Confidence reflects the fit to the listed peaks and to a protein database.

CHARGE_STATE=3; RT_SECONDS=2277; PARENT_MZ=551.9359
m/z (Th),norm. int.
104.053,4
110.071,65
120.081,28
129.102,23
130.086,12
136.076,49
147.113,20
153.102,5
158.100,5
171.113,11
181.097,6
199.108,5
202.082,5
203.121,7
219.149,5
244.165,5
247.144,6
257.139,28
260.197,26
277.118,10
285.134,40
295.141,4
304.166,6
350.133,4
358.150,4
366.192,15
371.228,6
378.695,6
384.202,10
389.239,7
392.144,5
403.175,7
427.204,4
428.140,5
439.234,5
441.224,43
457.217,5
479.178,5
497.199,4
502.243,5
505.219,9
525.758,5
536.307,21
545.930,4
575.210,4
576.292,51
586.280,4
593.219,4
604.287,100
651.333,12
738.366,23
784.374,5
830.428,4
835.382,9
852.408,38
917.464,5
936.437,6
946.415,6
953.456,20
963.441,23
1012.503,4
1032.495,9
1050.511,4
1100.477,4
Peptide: HFVGYPTNSDFELK (confidence 99%)
PTMs: none
Formula: C77H108N18O23
Calculated monoisotopic mass: 1652.7835 Da
Precursor error: +1.4 ppm
Backbone bonds with an ion: 12 of 13
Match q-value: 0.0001
From protein: Prostaglandin reductase 1 (PTGR1, Q14914)
Protein's organism: Homo sapiens
Measured neutral mass: 1652.786 Da
Order not shown by the fragments: H1-F2
What each peak is: 147.11 = y1; 260.20 = y2; 389.24 = y3; 536.31 = y4; 651.33 = y5; 738.37 = y6; 852.41 = y7; 953.46 = y8; 1050.51 = y9; 525.76 = y9++; 285.13 = b2; 384.20 = b3; 441.22 = b4; 604.29 = b5; 129.10 = y1-H2O; 130.09 = y1-NH3; 371.23 = y3-H2O; 835.38 = y7-NH3; 936.44 = y8-NH3; 1032.50 = y9-H2O; 366.19 = b3-H2O; 586.28 = b5-H2O; 784.37 = b7-H2O; 1100.48 = b10-H2O; 257.14 = a2; 576.29 = a5; 545.93 = p-H2O+++; 171.11 = internal-PT-CO; 181.10 = internal-PT-H2O; 199.11 = internal-PT; 202.08 = internal-NS; 219.15 = internal-FV-CO; 247.14 = internal-FV; 277.12 = internal-FE; 304.17 = internal-FVG; 350.13 = internal-SDF; 392.14 = internal-DFE; 479.18 = internal-SDFE; 110.07 = imm. H; 120.08 = imm. F; 136.08 = imm. Y

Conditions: The sample was taken from Homo sapiens. Experimental condition: material: right atrium biopsy; clinical group: mitral valve regurgitation; fraction: 5. The proteins were cleaved with trypsin. The instrument in this experiment was Q Exactive; ions were fragmented by HCD.